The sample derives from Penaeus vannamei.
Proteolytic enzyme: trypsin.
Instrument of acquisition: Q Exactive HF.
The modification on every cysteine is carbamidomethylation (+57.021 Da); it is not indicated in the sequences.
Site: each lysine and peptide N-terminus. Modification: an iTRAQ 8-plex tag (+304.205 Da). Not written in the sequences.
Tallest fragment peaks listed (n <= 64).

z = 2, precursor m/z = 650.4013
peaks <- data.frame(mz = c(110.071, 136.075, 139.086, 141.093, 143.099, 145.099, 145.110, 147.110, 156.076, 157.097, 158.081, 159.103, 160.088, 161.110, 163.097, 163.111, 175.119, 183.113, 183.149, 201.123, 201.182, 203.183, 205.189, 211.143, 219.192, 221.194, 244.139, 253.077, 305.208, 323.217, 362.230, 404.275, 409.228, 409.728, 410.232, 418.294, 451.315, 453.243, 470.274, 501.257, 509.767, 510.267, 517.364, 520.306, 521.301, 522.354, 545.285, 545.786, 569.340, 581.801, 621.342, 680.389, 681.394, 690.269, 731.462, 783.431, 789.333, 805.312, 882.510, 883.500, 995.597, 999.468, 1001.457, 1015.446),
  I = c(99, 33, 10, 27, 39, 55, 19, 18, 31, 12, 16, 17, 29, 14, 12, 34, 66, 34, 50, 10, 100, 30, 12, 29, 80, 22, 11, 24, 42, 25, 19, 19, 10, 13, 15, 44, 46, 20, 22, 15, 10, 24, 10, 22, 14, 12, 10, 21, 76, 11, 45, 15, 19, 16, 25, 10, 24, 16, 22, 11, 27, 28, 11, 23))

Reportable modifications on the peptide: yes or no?
No, none to report.

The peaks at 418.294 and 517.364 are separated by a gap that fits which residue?
The gap comes to 99.070. The residue that fits is valine (V), residue mass 99.068.

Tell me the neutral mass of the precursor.
In daltons, 1298.788, from (m/z − 1.00728) × 2.

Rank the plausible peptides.
IVVDVPPTR
How sure: 95%

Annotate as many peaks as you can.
{"175.119": "y1", "470.274": "y4", "569.340": "y5", "783.431": "y7", "882.510": "y8", "418.294": "b1", "517.364": "b2", "731.462": "b4", "453.243": "y4-NH3"}

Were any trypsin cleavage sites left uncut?
No missed cleavages.